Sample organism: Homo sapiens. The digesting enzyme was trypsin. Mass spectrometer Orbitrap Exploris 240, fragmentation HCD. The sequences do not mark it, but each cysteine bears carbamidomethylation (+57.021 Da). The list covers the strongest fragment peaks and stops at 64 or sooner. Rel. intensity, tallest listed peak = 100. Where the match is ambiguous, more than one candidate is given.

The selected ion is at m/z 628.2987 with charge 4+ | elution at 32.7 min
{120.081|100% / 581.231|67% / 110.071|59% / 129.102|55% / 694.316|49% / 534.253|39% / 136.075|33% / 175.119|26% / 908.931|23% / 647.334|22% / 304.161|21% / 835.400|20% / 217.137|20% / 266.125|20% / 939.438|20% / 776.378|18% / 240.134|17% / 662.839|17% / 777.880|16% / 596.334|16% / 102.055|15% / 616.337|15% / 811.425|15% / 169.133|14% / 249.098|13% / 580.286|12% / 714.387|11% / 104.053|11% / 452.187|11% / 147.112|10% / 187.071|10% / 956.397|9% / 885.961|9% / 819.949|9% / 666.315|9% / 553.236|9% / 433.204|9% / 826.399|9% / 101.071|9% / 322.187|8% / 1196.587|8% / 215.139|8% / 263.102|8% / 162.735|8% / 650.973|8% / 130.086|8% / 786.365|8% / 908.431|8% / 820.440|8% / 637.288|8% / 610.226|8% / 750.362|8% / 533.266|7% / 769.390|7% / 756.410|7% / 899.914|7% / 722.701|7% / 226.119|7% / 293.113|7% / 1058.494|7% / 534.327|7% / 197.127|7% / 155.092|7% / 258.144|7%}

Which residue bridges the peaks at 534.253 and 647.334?
Here the gap is 113.081, a match for leucine or isoleucine (L/I) with its residue mass of 113.084.

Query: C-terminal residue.
That is arginine (R).

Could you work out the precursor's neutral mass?
Taking the proton mass 1.00728 off the m/z and then multiplying by 4 gives 2509.166 Da.

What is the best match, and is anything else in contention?
HQEGEIFDTEKEKYEITEQ(+0.98)R (0.99)

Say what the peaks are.
120.081 -> F immonium, 581.231 -> b5, 110.071 -> H immonium, 694.316 -> b6, 534.253 -> y4, 136.075 -> Y immonium, 175.119 -> y1, 908.931 -> y14^2+, 647.334 -> y5, 304.161 -> y2, 835.400 -> y13^2+, 266.125 -> b2, 939.438 -> y7, 776.378 -> y6, 240.134 -> int(EK-H2O), 662.839 -> y10^2+, 777.880 -> y12^2+, 102.055 -> E immonium, 249.098 -> b2-NH3, 452.187 -> b4, 187.071 -> int(EG), 956.397 -> b8, 666.315 -> a6, 553.236 -> a5, 433.204 -> y3, 826.399 -> y13-H2O^2+, 101.071 -> Q immonium, 1196.587 -> y9, 215.139 -> int(IT), 263.102 -> int(FD), 786.365 -> b13^2+, 899.914 -> y14-H2O^2+, 293.113 -> int(YE), 1058.494 -> y17^2+, 197.127 -> int(IT-H2O), 258.144 -> int(EK)

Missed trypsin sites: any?
missed=2; after K11 and K13.

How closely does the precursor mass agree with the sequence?
The deviation from the calculated m/z of 628.2975 is +1.9 ppm.